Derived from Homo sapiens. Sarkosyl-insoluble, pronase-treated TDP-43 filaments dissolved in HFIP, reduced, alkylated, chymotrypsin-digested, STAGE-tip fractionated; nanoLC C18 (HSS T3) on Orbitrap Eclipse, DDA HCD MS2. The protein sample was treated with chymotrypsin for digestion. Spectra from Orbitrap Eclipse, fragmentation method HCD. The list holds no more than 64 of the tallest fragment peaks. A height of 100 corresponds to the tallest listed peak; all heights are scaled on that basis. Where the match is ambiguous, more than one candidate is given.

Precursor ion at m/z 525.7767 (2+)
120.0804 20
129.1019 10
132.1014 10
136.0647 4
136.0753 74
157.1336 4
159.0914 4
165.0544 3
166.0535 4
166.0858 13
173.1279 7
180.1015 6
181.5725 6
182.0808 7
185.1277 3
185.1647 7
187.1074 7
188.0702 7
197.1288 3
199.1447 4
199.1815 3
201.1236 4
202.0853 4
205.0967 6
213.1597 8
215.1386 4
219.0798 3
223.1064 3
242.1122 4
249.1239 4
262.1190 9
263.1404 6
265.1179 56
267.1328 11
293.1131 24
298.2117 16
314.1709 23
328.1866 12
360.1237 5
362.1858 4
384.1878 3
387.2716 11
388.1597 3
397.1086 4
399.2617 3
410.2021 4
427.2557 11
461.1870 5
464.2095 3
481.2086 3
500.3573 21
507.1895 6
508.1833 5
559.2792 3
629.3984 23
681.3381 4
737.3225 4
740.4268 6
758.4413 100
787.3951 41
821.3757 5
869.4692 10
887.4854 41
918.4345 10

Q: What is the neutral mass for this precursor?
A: The value is 1049.539 Da, the product of (m/z − 1.00728) and 2.

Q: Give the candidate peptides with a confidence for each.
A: YEEEIRVL
Est. probability: 0.99

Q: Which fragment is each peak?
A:
ion	m/z
y1+	132.1014
Imm-Y	136.0753
y2-H2O+	213.1597
a2+	265.1179
b2+	293.1131
y3+	387.2716
y4+	500.3573
y5+	629.3984
y6-H2O+	740.4268
y6+	758.4413
y7-H2O+	869.4692
y7+	887.4854